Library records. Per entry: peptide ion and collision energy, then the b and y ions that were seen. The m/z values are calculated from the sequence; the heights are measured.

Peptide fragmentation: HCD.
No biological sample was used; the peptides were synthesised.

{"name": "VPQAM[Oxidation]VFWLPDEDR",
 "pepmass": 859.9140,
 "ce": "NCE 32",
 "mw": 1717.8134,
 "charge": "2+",
 "data": [[1522.699, 70, "y12"], [1394.641, 200, "y11"], [1323.604, 110, "y10"], [1176.568, 380, "y9"], [1088.560, 30, "b9"], [1077.500, 780, "y8"], [975.476, 40, "b8"], [930.432, 590, "y7"], [810.380, 320, "y13^2+"], [789.396, 60, "b7"], [744.352, 430, "y6"], [642.328, 120, "b6"], [631.268, 1000, "y5"], [543.260, 330, "b5"], [534.215, 50, "y4"], [419.188, 310, "y3"], [396.224, 120, "b4"], [325.187, 110, "b3"], [290.146, 110, "y2"], [197.128, 120, "b2"], [175.119, 220, "y1"]]}

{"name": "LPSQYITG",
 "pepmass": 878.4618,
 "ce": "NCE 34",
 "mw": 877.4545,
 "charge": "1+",
 "data": [[803.430, 80, "b7"], [765.378, 120, "y7"], [702.382, 350, "b6"], [589.298, 1000, "b5"], [581.293, 20, "y5"], [426.235, 410, "b4"], [298.176, 60, "b3"], [211.144, 120, "b2"], [177.087, 40, "y2"]]}

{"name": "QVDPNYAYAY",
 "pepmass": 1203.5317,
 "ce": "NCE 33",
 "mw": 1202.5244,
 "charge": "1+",
 "data": [[1022.458, 133, "b9"], [951.421, 267, "b8"], [788.357, 933, "b7"], [717.320, 533, "b6"], [554.257, 333, "b5"], [416.182, 133, "y3"], [343.161, 1000, "b3"], [253.118, 267, "y2"], [228.134, 267, "b2"], [182.081, 133, "y1"]]}

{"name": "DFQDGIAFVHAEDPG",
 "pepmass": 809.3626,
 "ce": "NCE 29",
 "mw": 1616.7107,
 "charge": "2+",
 "data": [[1445.633, 240, "b13"], [1355.623, 20, "y13"], [1330.606, 110, "b12"], [1227.564, 210, "y12"], [1201.564, 30, "b11"], [1130.526, 40, "b10"], [1112.537, 170, "y11"], [993.468, 30, "b9"], [942.432, 490, "y9"], [894.399, 30, "b8"], [871.394, 200, "y8"], [747.331, 40, "b7"], [724.326, 140, "y7"], [678.315, 40, "y13^2+"], [676.294, 100, "b6"], [625.258, 290, "y6"], [563.210, 200, "b5"], [506.188, 100, "b4"], [391.161, 160, "b3"], [288.119, 220, "y3"], [263.103, 240, "b2"], [173.092, 1000, "y2"]]}

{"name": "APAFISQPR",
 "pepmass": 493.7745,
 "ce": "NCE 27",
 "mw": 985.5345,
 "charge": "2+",
 "data": [[915.505, 70, "y8"], [818.452, 880, "y7"], [747.415, 730, "y6"], [715.377, 10, "b7"], [600.346, 610, "y5"], [500.287, 70, "b5"], [487.262, 580, "y4"], [458.256, 1000, "y8^2+"], [409.730, 10, "y7^2+"], [400.230, 70, "y3"], [387.203, 150, "b4"], [374.211, 10, "y6^2+"], [272.172, 90, "y2"], [240.134, 220, "b3"], [169.097, 440, "b2"]]}

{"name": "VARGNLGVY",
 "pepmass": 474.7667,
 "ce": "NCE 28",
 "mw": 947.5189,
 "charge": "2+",
 "data": [[849.458, 10, "y8"], [778.421, 10, "y7"], [767.452, 810, "b8"], [668.384, 1000, "b7"], [611.362, 100, "b6"], [498.278, 40, "b5"], [384.235, 20, "b4"], [334.696, 80, "b7^2+"], [327.214, 20, "b3"], [306.185, 10, "b6^2+"], [281.150, 110, "y2"], [182.081, 620, "y1"]]}

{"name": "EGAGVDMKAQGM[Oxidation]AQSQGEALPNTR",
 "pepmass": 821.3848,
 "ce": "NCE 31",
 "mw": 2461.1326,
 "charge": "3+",
 "data": [[1271.634, 60, "y12"], [1262.550, 30, "b13"], [1191.513, 20, "b12"], [1072.538, 550, "y10"], [1044.478, 40, "b11"], [1024.978, 30, "y19^2+"], [988.446, 40, "b20^2+"], [987.456, 80, "b10"], [985.506, 210, "y9"], [967.465, 70, "y18^2+"], [857.448, 810, "y8"], [803.353, 30, "b16^2+"], [802.378, 30, "y15^2+"], [800.426, 190, "y7"], [788.361, 40, "b8"], [671.383, 430, "y6"], [660.266, 40, "b7"], [600.346, 250, "y5"], [529.225, 30, "b6"], [487.262, 1000, "y4"], [414.198, 60, "b5"], [390.210, 30, "y3"], [315.130, 90, "b4"], [276.167, 40, "y2"], [258.108, 80, "b3"], [187.071, 100, "b2"], [175.119, 80, "y1"]]}

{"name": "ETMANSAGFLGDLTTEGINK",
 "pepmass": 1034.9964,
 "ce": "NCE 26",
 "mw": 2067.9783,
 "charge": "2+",
 "data": [[1636.818, 120, "y16"], [1522.775, 210, "y15"], [1435.743, 230, "y14"], [1364.706, 620, "y13"], [1307.684, 210, "y12"], [1160.616, 580, "y11"], [1047.532, 1000, "y10"], [1022.461, 110, "b10"], [990.510, 170, "y9"], [970.475, 30, "y19^2+"], [919.951, 110, "y18^2+"], [909.377, 90, "b9"], [875.483, 130, "y8"], [854.431, 70, "y17^2+"], [818.912, 30, "y16^2+"], [705.287, 110, "b7"], [661.352, 280, "y6"], [634.250, 100, "b6"], [560.304, 100, "y5"], [547.218, 100, "b5"], [433.175, 80, "b4"], [431.261, 280, "y4"], [374.240, 30, "y3"], [362.138, 90, "b3"], [261.156, 250, "y2"], [231.098, 30, "b2"], [147.113, 30, "y1"]]}

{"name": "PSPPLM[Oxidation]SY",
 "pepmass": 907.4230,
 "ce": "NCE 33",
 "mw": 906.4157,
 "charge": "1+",
 "data": [[810.370, 30, "y7"], [726.349, 10, "b7"], [723.338, 1000, "y6"], [639.317, 30, "b6"], [626.285, 100, "y5"], [492.282, 30, "b5"], [416.149, 40, "y3"], [379.198, 20, "b4"], [282.145, 20, "b3"], [185.092, 30, "b2"]]}